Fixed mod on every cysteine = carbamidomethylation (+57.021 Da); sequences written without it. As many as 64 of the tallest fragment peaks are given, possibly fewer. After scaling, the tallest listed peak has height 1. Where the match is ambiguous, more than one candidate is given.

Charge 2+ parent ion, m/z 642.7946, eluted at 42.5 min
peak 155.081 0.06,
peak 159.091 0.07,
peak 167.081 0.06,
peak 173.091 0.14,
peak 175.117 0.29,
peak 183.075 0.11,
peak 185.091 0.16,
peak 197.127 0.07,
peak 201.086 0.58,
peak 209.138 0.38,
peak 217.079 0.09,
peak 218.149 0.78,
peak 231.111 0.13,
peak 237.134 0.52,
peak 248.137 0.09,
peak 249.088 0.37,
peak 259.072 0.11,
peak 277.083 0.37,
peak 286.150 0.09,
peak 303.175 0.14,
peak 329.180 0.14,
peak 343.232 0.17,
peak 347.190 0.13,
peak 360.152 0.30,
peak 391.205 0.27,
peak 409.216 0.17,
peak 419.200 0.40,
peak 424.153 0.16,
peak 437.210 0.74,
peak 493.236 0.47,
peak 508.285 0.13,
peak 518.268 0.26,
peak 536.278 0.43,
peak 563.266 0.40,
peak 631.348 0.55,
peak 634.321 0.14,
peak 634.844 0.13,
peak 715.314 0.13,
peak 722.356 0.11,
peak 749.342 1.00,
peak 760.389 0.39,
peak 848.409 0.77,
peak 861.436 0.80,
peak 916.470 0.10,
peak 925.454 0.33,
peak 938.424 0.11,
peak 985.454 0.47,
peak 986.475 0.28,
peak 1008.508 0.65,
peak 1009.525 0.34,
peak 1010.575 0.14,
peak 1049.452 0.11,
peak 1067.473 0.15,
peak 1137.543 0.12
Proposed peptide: M(+15.99)EFTETQINR 99%
Share of listed intensity explained: 26%
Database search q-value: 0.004
Precursor neutral mass: 1283.575 Da
Residues whose order the peaks leave open: T6-N9
Peak labels: y1 at 175.117; y5 at 631.348; y6 at 760.389; y7 at 861.436; y8 at 1008.508; y9 at 1137.543; b2 at 277.083; b3 at 424.153; b2-H2O at 259.072; b3-CH4SO at 360.152; a2 at 249.088

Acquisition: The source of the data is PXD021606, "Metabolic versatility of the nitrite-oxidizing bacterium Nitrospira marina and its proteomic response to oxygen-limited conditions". In terms of species, the sample is from Nitrospira marina Nb-295. The sample: strain: Nb-295; material: cells. Protein cleavage by trypsin. Spectra were acquired on Q Exactive.